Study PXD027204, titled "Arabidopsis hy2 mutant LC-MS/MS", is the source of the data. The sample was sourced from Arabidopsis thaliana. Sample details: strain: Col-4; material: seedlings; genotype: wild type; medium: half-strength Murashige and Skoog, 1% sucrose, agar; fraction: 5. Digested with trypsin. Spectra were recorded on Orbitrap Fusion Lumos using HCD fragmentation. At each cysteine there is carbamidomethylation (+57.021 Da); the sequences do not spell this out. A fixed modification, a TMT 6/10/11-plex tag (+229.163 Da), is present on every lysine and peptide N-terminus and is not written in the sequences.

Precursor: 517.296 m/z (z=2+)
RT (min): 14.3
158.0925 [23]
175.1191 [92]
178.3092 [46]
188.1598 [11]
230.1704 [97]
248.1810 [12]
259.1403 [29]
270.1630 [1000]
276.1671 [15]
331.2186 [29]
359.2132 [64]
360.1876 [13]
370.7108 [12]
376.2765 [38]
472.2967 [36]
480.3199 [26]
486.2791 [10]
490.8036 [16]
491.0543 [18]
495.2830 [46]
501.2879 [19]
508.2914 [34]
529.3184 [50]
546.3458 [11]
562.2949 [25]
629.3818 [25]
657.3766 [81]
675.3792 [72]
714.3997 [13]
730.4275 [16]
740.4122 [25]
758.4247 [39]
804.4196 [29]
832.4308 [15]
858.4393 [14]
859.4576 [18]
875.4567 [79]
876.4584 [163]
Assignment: ELGQTTR (0.99)
Mods: only the fixed ones | Elemental formula: C40[13C]4H77N12[15N]O15 | Matched intensity: 32% | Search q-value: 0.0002 | Measured neutral mass: 1032.577 Da | Order not fixed by the main ion series: none
Ion assignments:
- y1-NH3, 158.0925
- y1, 175.1191
- intact tag, 230.1704
- y2-NH3, 259.1403
- y2, 276.1671
- a1, 331.2186
- b1, 359.2132
- y3-NH3, 360.1876
- b2, 472.2967
- precursor-H2O++, 508.2914
- b3, 529.3184
- y5, 562.2949
- a4, 629.3818
- b4, 657.3766
- y6, 675.3792
- a5, 730.4275
- b5-H2O, 740.4122
- b5, 758.4247